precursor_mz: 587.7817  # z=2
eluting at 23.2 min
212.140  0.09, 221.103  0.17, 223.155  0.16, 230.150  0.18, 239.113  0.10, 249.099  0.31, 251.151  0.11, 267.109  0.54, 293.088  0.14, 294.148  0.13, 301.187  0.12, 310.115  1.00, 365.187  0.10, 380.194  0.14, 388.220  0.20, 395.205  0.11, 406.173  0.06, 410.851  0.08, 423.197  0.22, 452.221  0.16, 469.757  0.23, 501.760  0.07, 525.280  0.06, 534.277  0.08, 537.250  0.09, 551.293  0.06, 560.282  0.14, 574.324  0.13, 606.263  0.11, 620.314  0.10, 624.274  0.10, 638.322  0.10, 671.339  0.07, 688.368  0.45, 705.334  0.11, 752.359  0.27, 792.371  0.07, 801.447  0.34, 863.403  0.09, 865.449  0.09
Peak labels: 294.148 -> y2 +M[Oxidation]K, 365.187 -> y3 +A, 452.221 -> y4 +S, 551.293 -> y5 +V, 638.322 -> y6 +S, 752.359 -> y7 +N, 865.449 -> y8 +I, 501.760 -> y9^2+ +H, 310.115 -> b2 +[Carbamyl]-EH, 423.197 -> b3 +I, 537.250 -> b4 +N, 624.274 -> b5 +S, 230.150 -> y2-CH4SO, 301.187 -> y3-CH4SO, 388.220 -> y4-CH4SO, 574.324 -> y6-CH4SO, 620.314 -> y6-H2O, 688.368 -> y7-CH4SO, 801.447 -> y8-CH4SO, 469.757 -> y9-CH4SO^2+, 606.263 -> b5-H2O, 705.334 -> b6-H2O, 792.371 -> b7-H2O, 863.403 -> b8-H2O, 395.205 -> a3, 223.155 -> internal HI-CO, 251.151 -> internal HI
Ranking:
1) [Carbamyl]-EHINSVSAM[Oxidation]K, 90%
Modified residues: carbamylation on the N-terminus and oxidation on M9; Chemical formula: C47H79N15O18S; Monoisotopic mass: 1173.5448 Da; Error: +3.4 ppm; Bond coverage: 8 of 9; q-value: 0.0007; Protein match: Cytoplasmic dynein 1 heavy chain 1 (DYNC1H1, Q14204); Residues: 1499-1508; Protein's organism: Homo sapiens; Measured neutral mass: 1173.549 Da

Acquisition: The sample was obtained from Homo sapiens. The sample: strain: HEK293 stably expressing dCas9BAP and BirA; material: crosslinked chromatin; treatment: no guide (dCas9 alone); extract: streptavidin pull-down of biotinylated dCas9 (CAPTURE). Protease for the digest: trypsin. Tandem mass spectra were obtained on Q Exactive by means of HCD fragmentation.